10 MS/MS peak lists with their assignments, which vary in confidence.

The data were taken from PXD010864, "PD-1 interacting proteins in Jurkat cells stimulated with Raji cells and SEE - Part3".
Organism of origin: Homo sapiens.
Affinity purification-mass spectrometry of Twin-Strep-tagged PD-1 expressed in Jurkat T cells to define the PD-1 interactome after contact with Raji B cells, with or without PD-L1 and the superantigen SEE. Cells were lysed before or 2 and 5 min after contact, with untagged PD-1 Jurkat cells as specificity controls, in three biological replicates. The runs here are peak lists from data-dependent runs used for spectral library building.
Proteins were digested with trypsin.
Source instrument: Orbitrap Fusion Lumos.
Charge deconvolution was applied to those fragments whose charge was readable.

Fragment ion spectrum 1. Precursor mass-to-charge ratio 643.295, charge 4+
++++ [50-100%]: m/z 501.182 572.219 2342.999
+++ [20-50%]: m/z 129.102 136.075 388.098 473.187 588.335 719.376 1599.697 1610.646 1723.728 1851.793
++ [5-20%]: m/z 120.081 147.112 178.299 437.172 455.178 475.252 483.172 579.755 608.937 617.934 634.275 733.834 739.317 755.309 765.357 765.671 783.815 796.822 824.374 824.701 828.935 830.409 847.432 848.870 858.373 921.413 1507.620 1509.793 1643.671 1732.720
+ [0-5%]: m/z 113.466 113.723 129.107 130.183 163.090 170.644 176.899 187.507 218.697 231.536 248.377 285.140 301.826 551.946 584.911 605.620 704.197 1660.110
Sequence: VKDQEEELDEQAGTIQMLEQAK and a calcium ion in place of two protons (+37.947 Da), position not fixed by the fragments (fairly high)
From protein: Unconventional myosin-XVIIIa (MYO18A, Q92614)
Fragment ions:
y1-H2O	129.10
y1	147.11
y4	475.25
y5	588.34
y6	719.38
b13(2+)	755.31
b14-H2O(2+)	796.82
y21(3+)	824.37
y7-NH3	830.41
y7	847.43
b7	858.37
y16(2+)	921.41
y14	1599.70
b14	1610.65
b15	1723.73
b16	1851.79
y20	2343.00

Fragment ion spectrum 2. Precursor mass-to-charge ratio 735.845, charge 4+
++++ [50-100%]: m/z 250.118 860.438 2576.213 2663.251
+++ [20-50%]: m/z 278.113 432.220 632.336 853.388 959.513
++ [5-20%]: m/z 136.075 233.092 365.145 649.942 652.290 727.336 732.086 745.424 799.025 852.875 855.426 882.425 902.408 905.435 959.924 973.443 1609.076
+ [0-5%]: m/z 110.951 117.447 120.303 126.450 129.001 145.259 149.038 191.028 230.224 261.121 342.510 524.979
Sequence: NYSPYYNTIDDLKDQIVDLTVGNNK with a calcium ion in place of two protons (+37.947 Da) (unlocalised) (low)
Fragment ions:
imm(Y)	136.08
a2	250.12
internal PY	261.12
b2	278.11
b3	365.15
y4	432.22
y6	632.34
y7	745.42
y15(2+)	855.43
y8	860.44
y9	959.51
y22	2576.21
y23	2663.25

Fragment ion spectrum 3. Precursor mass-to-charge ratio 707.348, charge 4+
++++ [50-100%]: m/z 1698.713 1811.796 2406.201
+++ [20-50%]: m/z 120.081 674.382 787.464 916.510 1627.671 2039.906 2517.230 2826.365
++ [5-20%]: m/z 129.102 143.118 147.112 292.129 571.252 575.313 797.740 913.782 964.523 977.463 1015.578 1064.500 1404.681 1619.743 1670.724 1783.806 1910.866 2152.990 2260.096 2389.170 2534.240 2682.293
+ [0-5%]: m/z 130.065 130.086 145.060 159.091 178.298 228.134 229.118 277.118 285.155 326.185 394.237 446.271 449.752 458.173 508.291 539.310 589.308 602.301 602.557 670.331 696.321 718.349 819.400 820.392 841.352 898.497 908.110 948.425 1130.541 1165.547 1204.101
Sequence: SGFEPASLKEEVGEEAIVELVENGKK plus a calcium ion in place of two protons (+37.947 Da), site not determined (fairly high)
From protein: Myosin-9 (MYH9, P35579)
Fragment ions:
imm(F)	120.08
y1-H2O	129.10
y1-NH3	130.09
b2	145.06
y1	147.11
internal VE	229.12
internal FE	277.12
b3	292.13
y7(2+)	394.24
y4	446.27
y8-H2O(2+)	449.75
y9(2+)	508.29
b6-H2O	571.25
y5	575.31
y6	674.38
y7	787.46
b16-NH3(2+)	841.35
y8-H2O	898.50
y25(3+)	913.78
y8	916.51
y9	1015.58
b15	1627.67
a16	1670.72
b16	1698.71
a17	1783.81
b17	1811.80
b18	1910.87
b19	2039.91
b20	2152.99
y22-NH3	2389.17
y22	2406.20
y23-H2O	2517.23
y24	2682.29
precursor	2826.37

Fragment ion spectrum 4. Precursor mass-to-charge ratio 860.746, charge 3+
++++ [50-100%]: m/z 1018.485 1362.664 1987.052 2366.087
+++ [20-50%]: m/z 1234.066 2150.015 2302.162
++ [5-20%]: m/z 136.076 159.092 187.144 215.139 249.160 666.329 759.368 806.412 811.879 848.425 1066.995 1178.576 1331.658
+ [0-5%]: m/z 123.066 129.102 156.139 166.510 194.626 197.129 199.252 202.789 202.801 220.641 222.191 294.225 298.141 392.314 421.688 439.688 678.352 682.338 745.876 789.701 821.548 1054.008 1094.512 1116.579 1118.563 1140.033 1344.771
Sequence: ITSENPDEGFKPSS[Formyl]GTVQELNFR (very low); else ITSENPDEGFKPSSGT[Formyl]VQELNFR (very low)
Fragment ions (first sequence):
a2	187.14
b2-H2O	197.13
b2	215.14
y5	678.35
y13(2+)	745.88
y6	806.41
y18(2+)	1018.49
y19-NH3(2+)	1067.00
y20(2+)	1140.03
y10	1178.58
y22(2+)	1234.07
y12	1362.66
y19	2150.02
y21	2366.09

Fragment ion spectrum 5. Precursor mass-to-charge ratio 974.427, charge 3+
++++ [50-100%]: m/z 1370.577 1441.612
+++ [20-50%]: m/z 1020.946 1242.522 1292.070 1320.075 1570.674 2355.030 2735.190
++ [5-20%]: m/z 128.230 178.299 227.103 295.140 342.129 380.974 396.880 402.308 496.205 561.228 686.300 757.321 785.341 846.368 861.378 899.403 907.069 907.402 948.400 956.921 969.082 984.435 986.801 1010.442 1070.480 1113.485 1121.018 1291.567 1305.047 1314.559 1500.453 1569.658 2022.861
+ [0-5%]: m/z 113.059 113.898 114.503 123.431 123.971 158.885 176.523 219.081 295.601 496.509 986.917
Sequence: EGPGPEDTVQDNLGAAGAEEEQEEH[Carbamidomethyl]QK (very low); else EGPGPEDTVQDNLGAAGAEEEQE[Carbamidomethyl]EHQK (very low); else EGPGPEDTVQDNLGAAGAEEEQEE[Carbamidomethyl]HQK (very low); else EGPGPEDTVQDNLGAAGAEEE[Carbamidomethyl]QEEHQK (very low)
Fragment ions (first sequence):
internal PE	227.10
internal PED	342.13
internal PGPED	496.21
y14(2+)	785.34
y7	984.44
b10	1010.44
y8	1113.49
y9	1242.52
y11	1370.58
y12	1441.61
y14	1569.66
y14 M+1	1570.67
y18-NH3	2022.86
y21	2355.03
y25	2735.19

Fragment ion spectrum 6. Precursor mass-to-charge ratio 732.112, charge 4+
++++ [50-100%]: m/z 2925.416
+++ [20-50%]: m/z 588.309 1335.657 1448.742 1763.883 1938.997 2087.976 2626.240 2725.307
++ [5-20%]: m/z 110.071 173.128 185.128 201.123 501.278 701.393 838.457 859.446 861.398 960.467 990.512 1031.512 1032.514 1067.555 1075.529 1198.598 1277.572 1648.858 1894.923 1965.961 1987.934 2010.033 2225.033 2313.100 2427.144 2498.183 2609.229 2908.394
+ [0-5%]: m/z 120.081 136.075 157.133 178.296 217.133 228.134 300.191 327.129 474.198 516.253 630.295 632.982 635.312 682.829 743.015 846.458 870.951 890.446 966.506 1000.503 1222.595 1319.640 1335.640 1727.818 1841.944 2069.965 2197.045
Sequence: SLVQANPEVAMDSIIHMTQHISPTQR, carrying a sodium ion in place of a proton (+21.982 Da) at an undetermined site (fairly high)
From protein: Acetyl-CoA carboxylase 1 (ACACA, Q13085)
Fragment ions:
imm(H)	110.07
a2	173.13
b2	201.12
internal VQ	228.13
b3	300.19
y4	501.28
y5	588.31
y6	701.39
y7	838.46
b8	861.40
b9	960.47
y8	966.51
b10	1031.51
b10 M+1	1032.51
y9	1067.56
y10	1198.60
b12	1277.57
y11	1335.66
y12	1448.74
y14	1648.86
b16	1727.82
y15	1763.88
y16	1894.92
y17	1965.96
b19-H2O	2069.97
b19	2087.98
a20	2197.05
b20	2225.03
y20	2313.10
y21	2427.14
y22	2498.18
y23-NH3	2609.23
y23	2626.24
y24	2725.31
precursor	2925.42

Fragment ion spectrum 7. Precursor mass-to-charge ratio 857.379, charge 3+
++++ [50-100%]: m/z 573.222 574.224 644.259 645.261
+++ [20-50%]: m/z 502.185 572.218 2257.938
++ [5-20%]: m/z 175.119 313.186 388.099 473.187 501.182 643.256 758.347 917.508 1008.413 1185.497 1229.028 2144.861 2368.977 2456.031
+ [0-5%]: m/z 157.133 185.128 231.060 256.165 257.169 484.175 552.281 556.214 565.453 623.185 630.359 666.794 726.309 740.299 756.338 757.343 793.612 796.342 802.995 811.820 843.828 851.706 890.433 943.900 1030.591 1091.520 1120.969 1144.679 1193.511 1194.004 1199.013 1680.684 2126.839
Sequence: IAQLEEELEEEQSNMELLNDR, carrying a calcium ion in place of two protons (+37.947 Da) at an undetermined site (fairly high)
From protein: Myosin-10 (MYH10, P35580)
Fragment ions:
a2	157.13
y1	175.12
b2	185.13
b3	313.19
y5	630.36
precursor-NH3(3+)	851.71
y7	890.43
y15(2+)	943.90
y16(2+)	1008.41
y9	1091.52
y18-NH3(2+)	1120.97
y19(2+)	1193.51
y20(2+)	1229.03
b14	1680.68
y17-H2O	2126.84
y17	2144.86
y18	2257.94
y19-NH3	2368.98

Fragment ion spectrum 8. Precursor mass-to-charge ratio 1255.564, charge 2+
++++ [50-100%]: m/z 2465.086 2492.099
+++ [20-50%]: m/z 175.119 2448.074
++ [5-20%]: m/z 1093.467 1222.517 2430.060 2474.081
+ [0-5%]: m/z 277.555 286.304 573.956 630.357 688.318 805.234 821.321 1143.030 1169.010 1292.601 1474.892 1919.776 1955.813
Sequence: IAQLEEELEEEQGNTELINDR with a calcium ion in place of two protons (+37.947 Da) (unlocalised) (low)
Fragment ions:
y1	175.12
y5	630.36
b9	1093.47
b10	1222.52
y16	1955.81

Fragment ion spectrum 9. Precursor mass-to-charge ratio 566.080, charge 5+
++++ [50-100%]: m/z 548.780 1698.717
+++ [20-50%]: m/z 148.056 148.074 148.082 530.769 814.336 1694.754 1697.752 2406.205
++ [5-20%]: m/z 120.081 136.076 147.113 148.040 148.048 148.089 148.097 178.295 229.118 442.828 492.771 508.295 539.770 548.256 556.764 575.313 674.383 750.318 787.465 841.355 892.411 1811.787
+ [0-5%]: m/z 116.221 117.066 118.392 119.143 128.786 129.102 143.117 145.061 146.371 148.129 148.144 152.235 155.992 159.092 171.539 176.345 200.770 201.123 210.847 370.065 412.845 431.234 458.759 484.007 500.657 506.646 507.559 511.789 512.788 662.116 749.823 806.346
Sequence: SGFEPASLKEEVGEEAIVELVENGKK with a calcium ion in place of two protons (+37.947 Da); the site is not settled (low)
Fragment ions:
a2	117.07
imm(F)	120.08
y1-H2O	129.10
b2	145.06
y1	147.11
y8(2+)	458.76
y9(2+)	508.30
y5	575.31
y6	674.38
b14(2+)	749.82
y7	787.47
b15(2+)	814.34
b16-NH3(2+)	841.36
b16	1698.72
b17	1811.79
y22	2406.21

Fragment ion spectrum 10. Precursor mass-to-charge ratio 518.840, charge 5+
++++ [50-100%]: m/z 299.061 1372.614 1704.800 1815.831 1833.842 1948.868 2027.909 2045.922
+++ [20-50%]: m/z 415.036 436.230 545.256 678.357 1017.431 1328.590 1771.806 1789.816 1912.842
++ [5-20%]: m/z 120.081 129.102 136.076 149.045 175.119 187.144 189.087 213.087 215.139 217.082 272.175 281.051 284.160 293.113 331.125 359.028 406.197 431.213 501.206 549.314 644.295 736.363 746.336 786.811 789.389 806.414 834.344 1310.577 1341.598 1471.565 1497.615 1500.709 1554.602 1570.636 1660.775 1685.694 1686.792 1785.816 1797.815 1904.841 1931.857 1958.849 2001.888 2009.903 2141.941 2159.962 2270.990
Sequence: unidentified